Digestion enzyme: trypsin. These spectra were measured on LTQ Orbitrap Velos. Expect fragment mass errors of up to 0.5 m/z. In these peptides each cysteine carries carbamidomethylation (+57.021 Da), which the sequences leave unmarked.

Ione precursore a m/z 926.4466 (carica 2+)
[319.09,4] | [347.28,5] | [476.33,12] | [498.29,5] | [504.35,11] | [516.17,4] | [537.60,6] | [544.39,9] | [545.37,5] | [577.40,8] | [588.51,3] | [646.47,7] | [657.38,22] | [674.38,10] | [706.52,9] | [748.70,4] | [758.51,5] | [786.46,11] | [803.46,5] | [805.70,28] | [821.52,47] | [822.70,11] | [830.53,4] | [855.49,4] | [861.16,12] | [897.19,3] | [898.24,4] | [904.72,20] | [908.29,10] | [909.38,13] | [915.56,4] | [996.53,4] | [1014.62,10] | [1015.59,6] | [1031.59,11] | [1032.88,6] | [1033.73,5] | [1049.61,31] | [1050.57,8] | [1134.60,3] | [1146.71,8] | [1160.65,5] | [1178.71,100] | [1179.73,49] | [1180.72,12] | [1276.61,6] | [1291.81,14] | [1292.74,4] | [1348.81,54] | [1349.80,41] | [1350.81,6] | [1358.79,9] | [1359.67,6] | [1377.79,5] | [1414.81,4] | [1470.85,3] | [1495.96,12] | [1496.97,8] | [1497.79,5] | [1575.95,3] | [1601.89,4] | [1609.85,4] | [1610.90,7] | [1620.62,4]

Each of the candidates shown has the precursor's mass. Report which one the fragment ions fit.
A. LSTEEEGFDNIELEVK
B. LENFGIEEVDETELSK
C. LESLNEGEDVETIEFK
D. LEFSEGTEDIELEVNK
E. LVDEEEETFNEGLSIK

Option B. Counting the matched b and y ions gives 2 for A, 19 for B, 2 for C, 3 for D and 3 for E.

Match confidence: 0.99
Peak identities: 347.28 -> y3; 476.33 -> y4 or a4; 504.35 -> b4; 544.39 -> b5-17; 577.40 -> y5; 657.38 -> b6-17; 674.38 -> b6; 706.52 -> y6; 748.70 -> y13^2; 786.46 -> b7-17; 805.70 -> y14^2; 821.52 -> y7; 822.70 -> y7 13C; 861.16 -> y15-18^2; 915.56 -> b8-17; 1014.62 -> b9-17; 1015.59 -> b9-17 13C; 1031.59 -> b9; 1049.61 -> y9; 1050.57 -> y9 13C; 1146.71 -> b10; 1160.65 -> y10-18; 1178.71 -> y10; 1179.73 -> y10 13C; 1291.81 -> y11; 1292.74 -> y11 13C; 1348.81 -> y12; 1349.80 -> y12 13C; 1358.79 -> b12-18; 1495.96 -> y13; 1496.97 -> y13 13C; 1601.89 -> b14-17; 1609.85 -> y14